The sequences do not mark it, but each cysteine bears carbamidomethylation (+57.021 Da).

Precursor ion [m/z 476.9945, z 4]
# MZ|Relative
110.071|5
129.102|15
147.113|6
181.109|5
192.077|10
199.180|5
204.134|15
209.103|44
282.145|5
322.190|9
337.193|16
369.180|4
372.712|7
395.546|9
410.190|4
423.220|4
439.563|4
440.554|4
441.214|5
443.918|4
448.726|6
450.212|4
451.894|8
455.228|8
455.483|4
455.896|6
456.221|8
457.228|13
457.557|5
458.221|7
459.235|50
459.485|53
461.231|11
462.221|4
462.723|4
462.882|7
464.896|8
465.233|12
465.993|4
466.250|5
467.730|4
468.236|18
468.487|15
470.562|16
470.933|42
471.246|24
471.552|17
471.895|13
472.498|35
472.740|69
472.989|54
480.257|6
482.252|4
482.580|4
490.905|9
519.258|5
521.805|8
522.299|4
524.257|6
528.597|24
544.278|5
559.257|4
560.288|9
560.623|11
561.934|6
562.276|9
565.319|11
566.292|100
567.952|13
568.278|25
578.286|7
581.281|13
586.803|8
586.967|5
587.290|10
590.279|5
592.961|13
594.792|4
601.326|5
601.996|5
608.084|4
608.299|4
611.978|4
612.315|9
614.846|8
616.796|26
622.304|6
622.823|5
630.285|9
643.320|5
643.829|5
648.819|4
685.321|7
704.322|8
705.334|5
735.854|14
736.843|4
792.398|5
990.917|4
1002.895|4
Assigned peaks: 147.11 [y1 +K], 204.13 [y2 +G], 461.23 [y4 +QE], 590.28 [y5 +E], 704.32 [y6 +N], 524.26 [y9²⁺ +TNK], 581.28 [y10²⁺ +N], 616.80 [y11²⁺ +A], 685.32 [y12²⁺ +H], 457.23 [y12³⁺], 735.85 [y13²⁺ +T], 490.91 [y13³⁺], 792.40 [y14²⁺ +L], 528.60 [y14³⁺], 566.29 [y15³⁺ +I], 611.98 [y16³⁺ +H], 459.24 [y16⁴⁺], 209.10 [b2 +AH], 322.19 [b3 +I], 337.19 [b6²⁺ +LTH], 372.71 [b7²⁺ +A], 480.26 [b9²⁺ +NT], 601.33 [b11²⁺ +NK], 482.25 [b13³⁺ +NE], 567.95 [b15³⁺ +QE], 129.10 [y1-H2O], 471.25 [b9-H2O²⁺], 181.11 [a2], 472.50 [p-H2O⁴⁺], 472.74 [p-NH3⁴⁺], 110.07 [immonium H], 459.49 [y16⁴⁺+i], 472.99 [p-NH3⁴⁺+i], 612.32 [y16³⁺+i]
Candidates:
  AHILTHANTNKNEQEGK (confidence 99%)
Molecular formula: C79H129N27O28
Calculated monoisotopic mass: 1903.9500 Da
Explained intensity: 58%
Cleavages seen: 14 of 16

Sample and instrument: Sample details: run type: standard. Fragmentation by HCD. Material: synthetic peptides.